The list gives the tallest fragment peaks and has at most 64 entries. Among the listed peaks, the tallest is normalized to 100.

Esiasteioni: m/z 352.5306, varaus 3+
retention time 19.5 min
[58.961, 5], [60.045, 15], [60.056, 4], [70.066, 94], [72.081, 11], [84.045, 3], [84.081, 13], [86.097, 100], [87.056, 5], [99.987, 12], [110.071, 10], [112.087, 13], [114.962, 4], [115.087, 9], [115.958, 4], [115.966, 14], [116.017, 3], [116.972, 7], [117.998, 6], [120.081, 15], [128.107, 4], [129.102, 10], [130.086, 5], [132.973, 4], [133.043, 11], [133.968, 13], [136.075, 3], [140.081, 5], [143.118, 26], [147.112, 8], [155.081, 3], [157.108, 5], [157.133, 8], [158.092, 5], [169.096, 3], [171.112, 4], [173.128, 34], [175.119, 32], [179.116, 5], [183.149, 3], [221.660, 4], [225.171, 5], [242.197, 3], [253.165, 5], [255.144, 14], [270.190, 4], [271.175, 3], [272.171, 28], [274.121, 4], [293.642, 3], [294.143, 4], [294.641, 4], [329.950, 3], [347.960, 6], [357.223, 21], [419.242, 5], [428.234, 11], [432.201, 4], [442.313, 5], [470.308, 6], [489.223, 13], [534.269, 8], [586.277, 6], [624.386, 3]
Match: SRLPLGPC[+57.0215]R
Est. probability: 0.75
Also possible: SRLLPGPC[+57.0215]R 0.05; anything else 0.20
Precursor neutral mass: 1054.570 Da
What each peak is for the first candidate:
- 60.045: a1
- 70.066: P immonium
- 86.097: L/I immonium
- 112.087: R-NH3 immonium
- 133.043: C(cam) immonium
- 143.118: internal-LG-CO
- 155.081: internal-GP
- 157.108: y1-H2O
- 158.092: y1-NH3
- 171.112: internal-LG
- 175.119: y1
- 179.116: b3++
- 242.197: internal-RL-CO
- 270.190: internal-RL
- 357.223: b3
- 432.201: y3
- 489.223: y4
- 624.386: b6

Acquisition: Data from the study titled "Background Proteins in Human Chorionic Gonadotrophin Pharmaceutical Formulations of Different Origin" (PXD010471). The sample was obtained from Homo sapiens. The protease used was trypsin. Spectra were recorded on Q Exactive using HCD fragmentation.